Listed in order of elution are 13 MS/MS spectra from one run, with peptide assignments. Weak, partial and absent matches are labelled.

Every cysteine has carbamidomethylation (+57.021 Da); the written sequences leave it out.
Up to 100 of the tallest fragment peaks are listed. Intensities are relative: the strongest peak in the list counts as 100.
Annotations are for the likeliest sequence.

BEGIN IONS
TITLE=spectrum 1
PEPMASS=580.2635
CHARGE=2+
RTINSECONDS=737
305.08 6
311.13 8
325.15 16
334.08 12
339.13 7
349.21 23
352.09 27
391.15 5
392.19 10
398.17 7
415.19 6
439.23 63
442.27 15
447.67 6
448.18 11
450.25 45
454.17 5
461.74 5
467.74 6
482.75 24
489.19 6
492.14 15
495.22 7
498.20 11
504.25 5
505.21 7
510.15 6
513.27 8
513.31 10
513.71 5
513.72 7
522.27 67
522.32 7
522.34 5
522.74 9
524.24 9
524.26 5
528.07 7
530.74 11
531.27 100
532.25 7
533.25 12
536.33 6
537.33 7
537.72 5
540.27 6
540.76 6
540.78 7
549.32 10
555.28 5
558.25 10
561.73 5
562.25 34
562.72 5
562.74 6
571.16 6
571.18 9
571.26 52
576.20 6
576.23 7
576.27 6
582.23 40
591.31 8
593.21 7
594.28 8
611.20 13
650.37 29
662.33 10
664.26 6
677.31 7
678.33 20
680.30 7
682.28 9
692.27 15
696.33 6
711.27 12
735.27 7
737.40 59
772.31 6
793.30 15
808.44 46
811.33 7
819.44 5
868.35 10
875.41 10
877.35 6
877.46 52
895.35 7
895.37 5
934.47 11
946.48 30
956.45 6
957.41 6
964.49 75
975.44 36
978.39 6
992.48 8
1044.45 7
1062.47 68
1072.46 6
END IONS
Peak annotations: b4-H3PO4 = 325.15 | b3-H2O = 334.08 | y3 = 349.21 | b3 = 352.09 | y9-H3PO4++ = 439.23 | y4 = 450.25 | y10-H3PO4++ = 482.75 | b5-H2O = 492.14 | b5 = 510.15 | y10-H2O++ = 522.74 | precursor-H3PO4++ = 531.27 | y5 = 549.32 | precursor-H2O++ = 571.26 | b6 = 611.20 | y6 = 650.37 | b7-H2O = 692.27 | y7 = 737.40 | b8-H2O = 793.30 | y8 = 808.44 | b8 = 811.33 | y9-H3PO4 = 877.46 | y9-H2O = 957.41 | y10-H3PO4 = 964.49 | y9 = 975.44 | y10-H2O = 1044.45 | y10 = 1062.47
Likeliest peptide: PSS(+79.97)ASTVTTTK (0.98)
Chemical formula: C44H79N12O22P | Share of listed intensity explained: 55% | Bonds covered: 8 of 10 | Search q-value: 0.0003

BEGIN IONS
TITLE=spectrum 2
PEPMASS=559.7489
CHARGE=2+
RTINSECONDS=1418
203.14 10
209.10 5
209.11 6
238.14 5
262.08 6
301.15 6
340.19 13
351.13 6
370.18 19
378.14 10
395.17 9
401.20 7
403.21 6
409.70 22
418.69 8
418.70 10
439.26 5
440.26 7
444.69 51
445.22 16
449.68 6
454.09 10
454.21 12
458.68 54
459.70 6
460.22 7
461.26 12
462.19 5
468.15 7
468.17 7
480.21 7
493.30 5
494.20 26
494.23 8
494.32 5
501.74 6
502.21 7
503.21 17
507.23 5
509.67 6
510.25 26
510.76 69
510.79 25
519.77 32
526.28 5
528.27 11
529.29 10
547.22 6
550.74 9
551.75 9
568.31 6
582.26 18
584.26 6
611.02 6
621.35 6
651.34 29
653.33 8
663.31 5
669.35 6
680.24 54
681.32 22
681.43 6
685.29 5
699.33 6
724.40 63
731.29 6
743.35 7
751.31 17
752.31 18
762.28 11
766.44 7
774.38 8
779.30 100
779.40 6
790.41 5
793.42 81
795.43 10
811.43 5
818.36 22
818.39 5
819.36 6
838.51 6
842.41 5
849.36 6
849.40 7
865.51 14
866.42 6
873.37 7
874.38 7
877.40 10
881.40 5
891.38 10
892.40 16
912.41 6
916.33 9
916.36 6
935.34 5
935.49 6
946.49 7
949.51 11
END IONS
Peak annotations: y2 = 203.14 | y3 = 340.19 | b4-H3PO4 = 370.18 | b8-H3PO4++ = 409.70 | y4 = 439.26 | b9-H3PO4++ = 445.22 | b8-H2O++ = 449.68 | b8++ = 458.68 | b4 = 468.15 | b9++ = 494.20 | precursor-H3PO4++ = 510.76 | precursor-H2O++ = 550.74 | b6-H3PO4 = 582.26 | y6 = 651.34 | b6 = 680.24 | b7-H3PO4 = 681.32 | a7 = 751.31 | b7-NH3 = 762.28 | b7 = 779.30 | b8-H3PO4 = 818.39 | b8 = 916.36
Likeliest peptide: RGSS(+79.97)PDVHAL (0.75); alternatively RGS(+79.97)SPDVHAL (0.25)

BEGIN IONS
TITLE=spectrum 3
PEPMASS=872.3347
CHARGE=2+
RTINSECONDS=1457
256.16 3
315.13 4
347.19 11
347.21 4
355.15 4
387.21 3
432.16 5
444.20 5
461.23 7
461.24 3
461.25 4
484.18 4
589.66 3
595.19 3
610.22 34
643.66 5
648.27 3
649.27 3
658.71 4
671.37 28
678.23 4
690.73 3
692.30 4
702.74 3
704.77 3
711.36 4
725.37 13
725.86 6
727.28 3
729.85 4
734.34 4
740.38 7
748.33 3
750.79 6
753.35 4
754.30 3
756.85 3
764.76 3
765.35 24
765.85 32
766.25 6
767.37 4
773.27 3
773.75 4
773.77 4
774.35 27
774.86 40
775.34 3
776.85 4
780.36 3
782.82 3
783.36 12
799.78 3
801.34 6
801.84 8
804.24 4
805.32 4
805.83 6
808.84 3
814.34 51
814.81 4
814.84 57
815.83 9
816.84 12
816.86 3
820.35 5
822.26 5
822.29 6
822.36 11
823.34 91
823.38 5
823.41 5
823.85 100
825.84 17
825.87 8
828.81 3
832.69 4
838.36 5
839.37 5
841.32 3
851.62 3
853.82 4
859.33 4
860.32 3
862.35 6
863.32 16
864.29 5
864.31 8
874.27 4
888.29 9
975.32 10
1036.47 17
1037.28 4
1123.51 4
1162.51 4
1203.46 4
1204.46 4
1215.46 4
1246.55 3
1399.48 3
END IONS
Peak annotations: y3 = 347.19 | y4-NH3 = 444.20 | y4 = 461.24 | b4 = 484.18 | b6-H3PO4 = 610.22 | y6 = 671.37 | b12-NH3++ = 690.73 | y7-H3PO4 = 740.38 | y14-NH3++ = 799.78 | y7-H2O = 820.35 | precursor-H3PO4++ = 823.34 | precursor-H3PO4++ isotope = 823.85 | y7 = 838.36 | precursor-H2O++ = 863.32 | b8-H2O = 888.29 | b9-H3PO4 = 975.32 | y9 = 1036.47 | y11-H3PO4 = 1162.51 | y10 = 1203.46 | y10 isotope = 1204.46
Likeliest peptide: KS(+79.97)STGS(+79.97)PTS(+79.97)PLNAEK (0.30); alternatively KSS(+79.97)TGS(+79.97)PTS(+79.97)PLNAEK (0.15); alternatively KSST(+79.97)GS(+79.97)PTS(+79.97)PLNAEK (0.10); alternatively anything else (0.45)

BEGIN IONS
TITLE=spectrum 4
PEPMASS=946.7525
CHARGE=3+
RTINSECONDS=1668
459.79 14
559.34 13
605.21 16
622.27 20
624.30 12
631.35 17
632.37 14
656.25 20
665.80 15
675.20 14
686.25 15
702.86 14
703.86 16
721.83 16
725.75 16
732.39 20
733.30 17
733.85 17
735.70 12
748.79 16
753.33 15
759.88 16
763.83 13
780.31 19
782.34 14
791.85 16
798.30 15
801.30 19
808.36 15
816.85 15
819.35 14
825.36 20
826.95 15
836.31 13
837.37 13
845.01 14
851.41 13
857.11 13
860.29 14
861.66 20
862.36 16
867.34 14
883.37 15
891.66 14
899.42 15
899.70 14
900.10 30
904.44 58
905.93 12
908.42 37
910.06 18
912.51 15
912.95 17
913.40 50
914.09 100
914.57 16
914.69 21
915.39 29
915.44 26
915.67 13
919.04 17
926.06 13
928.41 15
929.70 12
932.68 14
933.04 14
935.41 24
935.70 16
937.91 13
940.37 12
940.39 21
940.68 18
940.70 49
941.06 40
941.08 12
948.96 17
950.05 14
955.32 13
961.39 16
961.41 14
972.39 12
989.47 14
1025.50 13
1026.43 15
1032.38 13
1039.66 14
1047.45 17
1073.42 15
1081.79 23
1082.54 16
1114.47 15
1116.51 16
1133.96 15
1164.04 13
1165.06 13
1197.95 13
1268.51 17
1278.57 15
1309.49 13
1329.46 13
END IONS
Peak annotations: y8++ = 459.79 | y10++ = 559.34 | y12++ = 631.35 | b5 = 675.20 | y14++ = 732.39 | y17++ = 904.44 | precursor-H3PO4+++ = 914.09 | precursor-NH3+++ = 941.08 | y20++ = 1082.54 | y21++ = 1164.04
Likeliest peptide: TS(+79.97)QDYDQLPSCSDGSQAPARPPKPR (0.25); alternatively T(+79.97)SQDYDQLPSCSDGSQAPARPPKPR (0.20); alternatively TSQDY(+79.97)DQLPSCSDGSQAPARPPKPR (0.15); alternatively anything else (0.40)

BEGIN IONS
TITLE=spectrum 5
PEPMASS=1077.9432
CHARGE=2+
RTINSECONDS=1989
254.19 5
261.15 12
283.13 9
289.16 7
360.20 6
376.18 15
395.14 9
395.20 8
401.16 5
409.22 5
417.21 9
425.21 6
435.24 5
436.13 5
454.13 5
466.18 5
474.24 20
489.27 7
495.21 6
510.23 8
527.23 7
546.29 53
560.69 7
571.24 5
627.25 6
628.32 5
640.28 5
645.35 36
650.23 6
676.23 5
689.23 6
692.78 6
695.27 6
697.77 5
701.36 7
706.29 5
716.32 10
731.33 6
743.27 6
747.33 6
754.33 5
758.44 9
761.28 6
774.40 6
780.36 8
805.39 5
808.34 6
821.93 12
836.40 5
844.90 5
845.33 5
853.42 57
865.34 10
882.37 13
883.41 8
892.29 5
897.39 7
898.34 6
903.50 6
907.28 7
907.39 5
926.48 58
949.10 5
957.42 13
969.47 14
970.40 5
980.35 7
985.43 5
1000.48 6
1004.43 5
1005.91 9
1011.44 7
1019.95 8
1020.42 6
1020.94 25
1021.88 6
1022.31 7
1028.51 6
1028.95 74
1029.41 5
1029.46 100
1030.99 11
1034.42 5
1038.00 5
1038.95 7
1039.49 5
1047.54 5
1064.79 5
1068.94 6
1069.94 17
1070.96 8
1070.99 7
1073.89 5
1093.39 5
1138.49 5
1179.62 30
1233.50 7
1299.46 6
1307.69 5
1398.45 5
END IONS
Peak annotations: y2 = 261.15 | y3 = 376.18 | b4 = 395.20 | y4 = 489.27 | b5 = 510.23 | y5 = 546.29 | y6-NH3 = 628.32 | y6 = 645.35 | b14-H3PO4++ = 650.23 | y15-NH3++ = 731.33 | y7 = 758.44 | b8 = 907.28 | y20-H3PO4++ = 985.43 | y19++ = 1005.91 | b9 = 1022.31 | precursor-H3PO4++ = 1028.95 | y20++ = 1034.42 | precursor-H2O++ = 1068.94 | b14-H3PO4 = 1299.46
Likeliest peptide: SGHLDS(+79.97)DDDSGSGSLVGIDNK (0.90)
Chemical formula: C82H132N25O41P | Share of listed intensity explained: 27% | Bonds covered: 12 of 20 | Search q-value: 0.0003 | Termini: one end was not made by the enzyme

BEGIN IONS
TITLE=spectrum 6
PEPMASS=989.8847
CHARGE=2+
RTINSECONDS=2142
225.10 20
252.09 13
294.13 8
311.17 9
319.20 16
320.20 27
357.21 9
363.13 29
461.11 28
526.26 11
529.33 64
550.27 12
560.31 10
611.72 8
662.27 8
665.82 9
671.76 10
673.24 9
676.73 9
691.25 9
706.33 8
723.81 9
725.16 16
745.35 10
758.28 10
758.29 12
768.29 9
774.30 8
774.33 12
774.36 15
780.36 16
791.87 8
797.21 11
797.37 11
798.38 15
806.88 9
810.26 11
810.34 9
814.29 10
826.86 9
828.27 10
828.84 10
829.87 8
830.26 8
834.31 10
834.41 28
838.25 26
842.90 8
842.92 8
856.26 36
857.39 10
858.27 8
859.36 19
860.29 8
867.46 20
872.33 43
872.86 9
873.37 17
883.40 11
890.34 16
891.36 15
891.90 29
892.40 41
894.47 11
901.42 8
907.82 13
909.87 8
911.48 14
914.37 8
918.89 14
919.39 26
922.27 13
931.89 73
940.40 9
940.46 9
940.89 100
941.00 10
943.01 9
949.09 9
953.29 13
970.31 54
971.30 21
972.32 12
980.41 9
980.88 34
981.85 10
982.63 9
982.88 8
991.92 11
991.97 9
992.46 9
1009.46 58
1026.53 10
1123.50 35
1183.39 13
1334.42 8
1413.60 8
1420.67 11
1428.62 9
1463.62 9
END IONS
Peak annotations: b2 = 225.10 | y3 = 319.20 | b4-H3PO4 = 461.11 | y5 = 529.33 | b12-H3PO4++ = 676.73 | y14-H3PO4++ = 745.35 | b7-H3PO4 = 758.29 | y7-NH3 = 780.36 | a7 = 828.27 | y15-H3PO4++ = 828.84 | b7-H2O = 838.25 | b7 = 856.26 | b8-H3PO4 = 872.33 | b16-H2O++ = 907.82 | y9-H3PO4 = 911.48 | precursor-H3PO4++ = 940.89 | b8 = 970.31 | precursor-H2O++ = 980.88 | y9 = 1009.46 | y10 = 1123.50 | y13 = 1420.67
Likeliest peptide: SHS(+79.97)S(+79.97)PSLNPDTS(+79.97)PITAK (0.75); alternatively S(+79.97)HSS(+79.97)PSLNPDTS(+79.97)PITAK (0.10); alternatively SHS(+79.97)S(+79.97)PSLNPDT(+79.97)SPITAK (0.10)

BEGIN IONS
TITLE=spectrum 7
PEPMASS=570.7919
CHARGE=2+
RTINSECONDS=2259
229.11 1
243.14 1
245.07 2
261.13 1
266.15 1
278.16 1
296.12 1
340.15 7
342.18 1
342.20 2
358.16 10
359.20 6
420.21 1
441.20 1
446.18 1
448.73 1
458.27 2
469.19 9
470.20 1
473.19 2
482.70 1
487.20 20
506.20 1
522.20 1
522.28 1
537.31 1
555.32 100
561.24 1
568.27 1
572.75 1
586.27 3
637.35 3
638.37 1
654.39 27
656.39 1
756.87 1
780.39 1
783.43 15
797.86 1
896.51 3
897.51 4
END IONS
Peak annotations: b2 = 245.07 | y5++ = 278.16 | b3-H2O = 340.15 | y3-NH3 = 342.18 | int(LEV) = 342.20 | b3 = 358.16 | y3 = 359.20 | y4 = 458.27 | b4-H2O = 469.19 | b4 = 487.20 | y5-H2O = 537.31 | y5 = 555.32 | b5-H2O = 568.27 | b5 = 586.27 | y6 = 654.39 | y7 = 783.43 | y8 = 896.51
Likeliest peptide: EDLEVPVPSR (0.99)
Chemical formula: C49H81N13O18 | Share of listed intensity explained: 87% | Bonds covered: 6 of 9 | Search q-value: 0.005 | Termini: one end was not made by the enzyme

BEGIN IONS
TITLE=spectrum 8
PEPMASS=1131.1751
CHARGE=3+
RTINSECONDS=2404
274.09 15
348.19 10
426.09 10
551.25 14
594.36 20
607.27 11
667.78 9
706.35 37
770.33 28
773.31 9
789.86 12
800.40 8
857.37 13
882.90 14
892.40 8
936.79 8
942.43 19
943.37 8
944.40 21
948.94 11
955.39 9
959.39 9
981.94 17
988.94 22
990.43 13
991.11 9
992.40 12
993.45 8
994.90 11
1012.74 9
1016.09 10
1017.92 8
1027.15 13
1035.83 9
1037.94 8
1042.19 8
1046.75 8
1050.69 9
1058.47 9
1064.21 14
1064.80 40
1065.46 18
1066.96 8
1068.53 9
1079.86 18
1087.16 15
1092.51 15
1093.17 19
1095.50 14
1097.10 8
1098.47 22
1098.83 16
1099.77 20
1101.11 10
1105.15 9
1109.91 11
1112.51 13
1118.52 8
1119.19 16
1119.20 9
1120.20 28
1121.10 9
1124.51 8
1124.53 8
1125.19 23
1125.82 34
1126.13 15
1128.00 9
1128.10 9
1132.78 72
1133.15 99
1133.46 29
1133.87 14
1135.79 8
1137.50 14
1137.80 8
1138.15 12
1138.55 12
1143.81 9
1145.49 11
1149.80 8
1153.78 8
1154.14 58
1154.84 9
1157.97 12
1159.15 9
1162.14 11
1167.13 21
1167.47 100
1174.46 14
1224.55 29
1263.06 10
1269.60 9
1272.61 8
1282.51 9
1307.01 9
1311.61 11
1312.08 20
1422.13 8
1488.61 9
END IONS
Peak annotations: b3 = 348.19 | b6 = 607.27 | y15++ = 706.35 | b7 = 770.33 | y16++ = 789.86 | b8 = 857.37 | y18++ = 882.90 | b9 = 944.40 | y20++ = 988.94 | b19-H3PO4++ = 990.43 | y21-NH3++ = 1058.47 | y24++ = 1224.55
Likeliest peptide: TVFSN(+0.98)GYSSPSMRPDVSS(+79.97)PPSSSSTATTGPPPK (0.60); alternatively anything else (0.40)

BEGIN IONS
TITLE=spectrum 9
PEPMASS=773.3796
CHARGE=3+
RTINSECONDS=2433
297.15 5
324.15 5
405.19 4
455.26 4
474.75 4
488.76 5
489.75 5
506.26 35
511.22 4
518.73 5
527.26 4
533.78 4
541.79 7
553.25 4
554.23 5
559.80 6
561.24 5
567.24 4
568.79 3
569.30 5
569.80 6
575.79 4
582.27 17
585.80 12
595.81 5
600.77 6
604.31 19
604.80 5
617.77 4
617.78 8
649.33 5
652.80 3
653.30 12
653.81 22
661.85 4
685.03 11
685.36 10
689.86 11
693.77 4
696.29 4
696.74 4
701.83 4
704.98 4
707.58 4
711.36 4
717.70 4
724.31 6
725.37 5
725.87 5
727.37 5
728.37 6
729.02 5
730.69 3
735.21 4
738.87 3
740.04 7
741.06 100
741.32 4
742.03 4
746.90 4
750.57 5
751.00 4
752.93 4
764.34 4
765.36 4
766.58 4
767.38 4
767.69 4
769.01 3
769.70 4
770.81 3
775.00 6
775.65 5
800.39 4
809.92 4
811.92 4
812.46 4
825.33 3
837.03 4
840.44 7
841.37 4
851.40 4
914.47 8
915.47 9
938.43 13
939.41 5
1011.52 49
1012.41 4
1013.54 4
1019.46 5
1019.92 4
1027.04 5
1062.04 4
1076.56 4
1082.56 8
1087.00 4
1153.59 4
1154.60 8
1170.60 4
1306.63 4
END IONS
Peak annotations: int(PQA) = 297.15 | y8++ = 506.26 | y9++ = 541.79 | b11-H3PO4++ = 568.79 | b11-H3PO4++ isotope = 569.30 | b10++ = 582.27 | b12-H3PO4++ = 604.31 | b11++ = 617.78 | b12++ = 653.30 | b12++ isotope = 653.81 | y12++ = 689.86 | b6 = 696.29 | b13++ = 701.83 | b7-H3PO4 = 727.37 | b7-H3PO4 isotope = 728.37 | precursor-H3PO4+++ = 740.04 | y6-NH3 = 800.39 | b7 = 825.33 | b8-H3PO4 = 840.44 | y7 = 914.47 | y7 isotope = 915.47 | b8 = 938.43 | y8 = 1011.52 | y9 = 1082.56 | y10 = 1153.59 | y10 isotope = 1154.60
Likeliest peptide: AKS(+79.97)ESLELPQAAPPQIYHEK isolated at M+2 (0.55); alternatively AKSES(+79.97)LELPQAAPPQIYHEK isolated at M+2 (0.35)

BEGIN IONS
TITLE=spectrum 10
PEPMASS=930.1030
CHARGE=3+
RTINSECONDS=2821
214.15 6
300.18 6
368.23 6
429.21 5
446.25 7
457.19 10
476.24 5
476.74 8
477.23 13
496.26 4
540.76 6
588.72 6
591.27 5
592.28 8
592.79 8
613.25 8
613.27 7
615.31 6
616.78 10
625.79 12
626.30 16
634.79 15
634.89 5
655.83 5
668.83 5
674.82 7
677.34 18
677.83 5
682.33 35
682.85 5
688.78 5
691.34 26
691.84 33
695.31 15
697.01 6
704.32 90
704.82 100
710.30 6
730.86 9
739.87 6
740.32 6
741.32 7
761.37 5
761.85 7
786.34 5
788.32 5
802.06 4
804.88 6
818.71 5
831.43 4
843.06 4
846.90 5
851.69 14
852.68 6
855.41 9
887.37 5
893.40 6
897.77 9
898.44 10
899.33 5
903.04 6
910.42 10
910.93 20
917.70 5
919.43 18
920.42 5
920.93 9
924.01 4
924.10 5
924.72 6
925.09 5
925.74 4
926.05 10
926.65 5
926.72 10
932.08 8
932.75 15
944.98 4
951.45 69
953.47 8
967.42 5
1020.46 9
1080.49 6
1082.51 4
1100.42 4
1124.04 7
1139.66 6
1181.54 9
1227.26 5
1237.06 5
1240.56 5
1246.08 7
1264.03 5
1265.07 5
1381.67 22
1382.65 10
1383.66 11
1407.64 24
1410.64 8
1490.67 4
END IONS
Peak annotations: b2 = 300.18 | b3 = 429.21 | y4 = 446.25 | int(PETE) = 457.19 | y8++ = 476.24 | b9++ = 540.76 | y10++ = 591.27 | y5 = 613.27 | b11-H2O++ = 625.79 | b11-NH3++ = 626.30 | b11++ = 634.79 | b12-H2O++ = 682.33 | b12++ = 691.34 | b12++ isotope = 691.84 | y12-H2O++ = 695.31 | y12++ = 704.32 | y12++ isotope = 704.82 | b13-H2O++ = 730.86 | b13++ = 739.87 | y6 = 741.32 | b16-H2O++ = 910.42 | b16-NH3++ = 910.93 | b16++ = 919.43 | precursor-H2O+++ = 924.10 | y8 = 951.45 | b8 = 967.42 | b9 = 1080.49 | b10 = 1181.54 | b12 = 1381.67 | y12 = 1407.64
Likeliest peptide: WIEGTNHEITSIPETEPLQS(+79.97)PTTK (0.90)
Chemical formula: C119H187N30O45P | Share of listed intensity explained: 56% | Bonds covered: 13 of 23 | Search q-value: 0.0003 | Termini: one end was not made by the enzyme

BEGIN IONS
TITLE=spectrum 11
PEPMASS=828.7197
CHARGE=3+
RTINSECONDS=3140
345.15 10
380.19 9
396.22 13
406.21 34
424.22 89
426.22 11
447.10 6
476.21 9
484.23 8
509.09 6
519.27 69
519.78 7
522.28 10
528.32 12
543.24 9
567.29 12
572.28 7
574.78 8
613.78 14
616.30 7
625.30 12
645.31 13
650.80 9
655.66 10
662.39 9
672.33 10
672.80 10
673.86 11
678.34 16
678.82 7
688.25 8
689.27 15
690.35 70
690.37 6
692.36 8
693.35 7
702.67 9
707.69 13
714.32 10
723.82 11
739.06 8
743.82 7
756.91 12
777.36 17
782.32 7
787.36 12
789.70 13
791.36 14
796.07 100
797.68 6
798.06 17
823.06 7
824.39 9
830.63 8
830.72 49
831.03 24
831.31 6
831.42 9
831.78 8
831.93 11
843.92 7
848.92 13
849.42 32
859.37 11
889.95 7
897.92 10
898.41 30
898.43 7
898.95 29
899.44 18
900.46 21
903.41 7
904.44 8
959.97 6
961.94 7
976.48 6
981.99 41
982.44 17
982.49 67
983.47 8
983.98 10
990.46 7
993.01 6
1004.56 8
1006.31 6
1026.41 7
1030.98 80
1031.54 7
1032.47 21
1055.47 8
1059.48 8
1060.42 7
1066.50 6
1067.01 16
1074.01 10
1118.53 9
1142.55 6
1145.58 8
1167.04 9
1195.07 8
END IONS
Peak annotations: b5-H2O = 406.21 | b5 = 424.22 | y10-H2O++ = 572.28 | b12++ = 613.78 | y12++ = 678.34 | y6 = 690.35 | y21+++ = 777.36 | y7-H2O = 787.36 | precursor-H3PO4+++ = 796.07 | precursor-NH3+++ = 823.06 | b17-H3PO4++ = 848.92 | y16-H2O++ = 889.95 | b17++ = 897.92 | y16++ = 898.95 | y8 = 904.44 | y18-H3PO4++ = 981.99 | y17++ = 982.44 | y18-H3PO4++ isotope = 982.49 | y18++ = 1030.98 | b11-H3PO4 = 1031.54 | b20++ = 1055.47 | y19++ = 1066.50
Likeliest peptide: PGPTAPS(+79.97)PTSRPPWAVDPAFAER (0.80); alternatively anything else (0.20)

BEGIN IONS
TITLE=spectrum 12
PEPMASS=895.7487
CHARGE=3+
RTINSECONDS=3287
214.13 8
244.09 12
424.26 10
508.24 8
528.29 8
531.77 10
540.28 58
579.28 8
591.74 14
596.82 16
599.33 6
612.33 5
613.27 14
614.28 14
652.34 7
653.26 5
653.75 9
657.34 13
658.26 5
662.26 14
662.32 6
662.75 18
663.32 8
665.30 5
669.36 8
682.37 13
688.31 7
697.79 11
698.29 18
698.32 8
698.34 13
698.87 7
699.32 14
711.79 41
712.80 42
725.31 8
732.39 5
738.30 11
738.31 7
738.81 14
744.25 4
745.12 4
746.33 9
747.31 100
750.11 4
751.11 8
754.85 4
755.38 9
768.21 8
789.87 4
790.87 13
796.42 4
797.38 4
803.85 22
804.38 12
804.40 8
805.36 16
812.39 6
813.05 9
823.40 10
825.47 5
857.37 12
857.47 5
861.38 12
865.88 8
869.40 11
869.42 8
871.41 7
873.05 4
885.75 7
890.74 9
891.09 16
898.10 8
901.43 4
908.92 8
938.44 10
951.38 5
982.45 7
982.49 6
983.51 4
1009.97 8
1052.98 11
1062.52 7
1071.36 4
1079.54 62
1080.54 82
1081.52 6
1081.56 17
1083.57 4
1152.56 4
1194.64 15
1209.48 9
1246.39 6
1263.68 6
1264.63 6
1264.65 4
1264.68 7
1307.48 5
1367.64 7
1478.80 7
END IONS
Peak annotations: b2 = 214.13 | b4 = 424.26 | y10-NH3++ = 531.77 | y10++ = 540.28 | y11++ = 596.82 | b6 = 612.33 | b12-H3PO4++ = 613.27 | b7-NH3 = 652.34 | b12-H2O++ = 653.26 | b12-NH3++ = 653.75 | b12++ = 662.26 | b7 = 669.36 | b14-H3PO4++ = 698.32 | b13++ = 711.79 | b14-H2O++ = 738.31 | b14-NH3++ = 738.81 | b14++ = 747.31 | b15++ = 803.85 | y7 = 812.39 | y8 = 869.40 | b17++ = 908.92 | b9 = 951.38 | b10-H3PO4 = 982.45 | y9 = 982.49 | y10-NH3 = 1062.52 | y10 = 1079.54 | y10 isotope = 1080.54 | b11 = 1209.48 | y12 = 1263.68 | y12 isotope = 1264.68
Likeliest peptide: RGPLTSGS(+79.97)DEENVALPLGDNVLTHN (0.90)
Chemical formula: C109H178N33O44P | Share of listed intensity explained: 48% | Bonds covered: 13 of 24 | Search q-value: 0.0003 | Termini: one end was not made by the enzyme

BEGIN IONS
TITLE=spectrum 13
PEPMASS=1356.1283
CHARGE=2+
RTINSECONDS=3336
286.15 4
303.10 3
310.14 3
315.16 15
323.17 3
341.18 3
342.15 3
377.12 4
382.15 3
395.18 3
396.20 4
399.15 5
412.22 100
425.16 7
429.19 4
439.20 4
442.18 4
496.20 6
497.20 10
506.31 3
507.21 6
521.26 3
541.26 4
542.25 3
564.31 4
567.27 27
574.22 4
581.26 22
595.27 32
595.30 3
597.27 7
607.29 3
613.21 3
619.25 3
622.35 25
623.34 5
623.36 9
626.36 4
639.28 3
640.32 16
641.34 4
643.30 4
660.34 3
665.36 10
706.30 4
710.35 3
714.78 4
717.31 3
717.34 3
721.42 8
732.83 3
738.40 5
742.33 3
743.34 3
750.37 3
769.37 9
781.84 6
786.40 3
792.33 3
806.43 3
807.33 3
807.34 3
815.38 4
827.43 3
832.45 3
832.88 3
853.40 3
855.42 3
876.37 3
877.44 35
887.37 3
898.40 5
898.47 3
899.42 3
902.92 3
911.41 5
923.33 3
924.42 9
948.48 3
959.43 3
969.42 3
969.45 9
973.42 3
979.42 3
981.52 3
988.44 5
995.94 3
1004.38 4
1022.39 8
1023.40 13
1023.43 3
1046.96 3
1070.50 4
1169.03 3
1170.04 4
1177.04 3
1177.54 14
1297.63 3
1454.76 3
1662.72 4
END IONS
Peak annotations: b2 = 286.15 | y3 = 315.16 | int(PPQ) = 323.17 | y4-NH3 = 395.18 | y4 = 412.22 | int(VEEA) = 429.19 | int(PSEQV) = 541.26 | b5-H3PO4 = 581.26 | y6 = 622.35 | int(PSEQVV) = 640.32 | y7 = 721.42 | b13-H3PO4++ = 732.83 | b13++ = 781.84 | b15-NH3++ = 887.37 | b16-H3PO4++ = 911.41 | b7 = 923.33 | b8-H3PO4 = 924.42 | b17++ = 995.94 | b8-H2O = 1004.38 | b8 = 1022.39
Likeliest peptide: ERPES(+79.97)PM(+15.99)VPSEQVVEEAVPLPPQA (0.90)
Chemical formula: C114H184N29O43PS | Share of listed intensity explained: 37% | Bonds covered: 8 of 23 | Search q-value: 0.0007 | Termini: one end was not made by the enzyme

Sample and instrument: The sample was obtained from Homo sapiens. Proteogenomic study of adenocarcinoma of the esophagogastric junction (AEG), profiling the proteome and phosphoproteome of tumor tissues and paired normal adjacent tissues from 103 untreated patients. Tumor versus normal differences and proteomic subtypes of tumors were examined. The enzyme used for digestion was trypsin. The instrument was autoflex.